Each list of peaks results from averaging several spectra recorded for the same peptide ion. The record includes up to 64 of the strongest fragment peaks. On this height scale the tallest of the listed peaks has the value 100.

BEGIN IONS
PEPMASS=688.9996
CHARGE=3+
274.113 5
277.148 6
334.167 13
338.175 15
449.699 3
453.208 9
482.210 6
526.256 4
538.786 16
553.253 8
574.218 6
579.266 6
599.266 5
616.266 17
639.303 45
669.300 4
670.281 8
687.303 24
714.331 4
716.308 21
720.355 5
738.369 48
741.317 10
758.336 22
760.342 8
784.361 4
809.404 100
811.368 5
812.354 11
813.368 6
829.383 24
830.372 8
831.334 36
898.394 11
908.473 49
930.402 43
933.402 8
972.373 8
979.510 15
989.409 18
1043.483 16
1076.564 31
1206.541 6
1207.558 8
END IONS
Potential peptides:
  C(cam)LNDLAAAC(cam)PAVAVSVDYR	0.99
Molecular formula: C87H141N25O29S2 | Theoretical neutral mass: 2063.9768 Da | Share of listed intensity explained: 69%
Fragment matches: 338.18 -> y2; 453.21 -> y3; 639.30 -> y5; 738.37 -> y6; 809.40 -> y7; 908.47 -> y8; 979.51 -> y9; 1076.56 -> y10; 538.79 -> y10^2+; 274.11 -> b2; 616.27 -> b5; 687.30 -> b6; 758.34 -> b7; 829.38 -> b8; 989.41 -> b9; 720.36 -> y6-H2O; 669.30 -> b6-H2O; 670.28 -> b6-NH3; 741.32 -> b7-NH3; 811.37 -> b8-H2O; 812.35 -> b8-NH3; 972.37 -> b9-NH3; 813.37 -> b8-NH3 13C

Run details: The sample comes from Zea mays. Fragmentation: CID.